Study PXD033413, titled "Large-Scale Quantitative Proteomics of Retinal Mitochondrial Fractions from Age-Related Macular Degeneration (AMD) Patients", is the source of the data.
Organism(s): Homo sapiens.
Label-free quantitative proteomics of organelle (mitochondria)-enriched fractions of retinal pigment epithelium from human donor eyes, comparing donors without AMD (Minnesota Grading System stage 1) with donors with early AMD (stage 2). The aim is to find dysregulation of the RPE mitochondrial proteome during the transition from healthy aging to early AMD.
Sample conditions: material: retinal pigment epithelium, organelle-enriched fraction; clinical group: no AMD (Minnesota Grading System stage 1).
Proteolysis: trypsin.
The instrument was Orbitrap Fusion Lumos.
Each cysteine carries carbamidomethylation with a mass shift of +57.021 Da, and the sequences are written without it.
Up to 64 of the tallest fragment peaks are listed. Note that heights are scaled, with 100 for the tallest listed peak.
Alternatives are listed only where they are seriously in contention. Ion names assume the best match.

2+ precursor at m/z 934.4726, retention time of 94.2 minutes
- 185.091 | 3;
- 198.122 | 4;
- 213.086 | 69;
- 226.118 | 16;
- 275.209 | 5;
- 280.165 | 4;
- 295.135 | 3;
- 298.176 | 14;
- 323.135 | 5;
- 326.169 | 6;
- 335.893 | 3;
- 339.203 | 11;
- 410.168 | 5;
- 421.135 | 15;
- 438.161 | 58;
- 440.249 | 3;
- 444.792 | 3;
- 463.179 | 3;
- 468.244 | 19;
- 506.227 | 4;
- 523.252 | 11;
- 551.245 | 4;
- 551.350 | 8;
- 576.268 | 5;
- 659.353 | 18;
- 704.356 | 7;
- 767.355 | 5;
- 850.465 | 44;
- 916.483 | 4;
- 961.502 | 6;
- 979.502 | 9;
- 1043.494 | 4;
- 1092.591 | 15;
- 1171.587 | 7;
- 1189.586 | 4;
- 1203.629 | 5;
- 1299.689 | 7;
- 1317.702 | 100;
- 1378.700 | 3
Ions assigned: 275.209 is y2 +KK, 551.350 is y4 +YL, 850.465 is y7 +PSD, 979.502 is y8 +E, 1092.591 is y9 +L, 1317.702 is y11 +PQ, 659.353 is y11^2+, 323.135 is b3 +[-17.0265]-QNP, 438.161 is b4 +D, 551.245 is b5 +I, 961.502 is y8-H2O, 1203.629 is y10-NH3, 1299.689 is y11-H2O, 421.135 is b4-NH3, 410.168 is a4, 523.252 is a5, 185.091 is PS internal, 198.122 is PQ-CO internal, 213.086 is PD internal, 226.118 is PQ internal, 326.169 is PDI internal, 339.203 is IPQ internal, 463.179 is PSDY internal, 468.244 is PQLE internal, 576.268 is PSDYL internal, 704.356 is PSDYLK internal
Proposed peptide: [-17.0265]-QNPDIPQLEPSDYLKK
Confidence in the match: confident, 99%
Mods: cyclisation to pyroglutamate on the N-terminus
Chemical formula: C84H130N20O28
Monoisotopic mass: 1866.9363 Da
Share of listed intensity explained: 88%
Backbone bonds with an ion: 8 of 15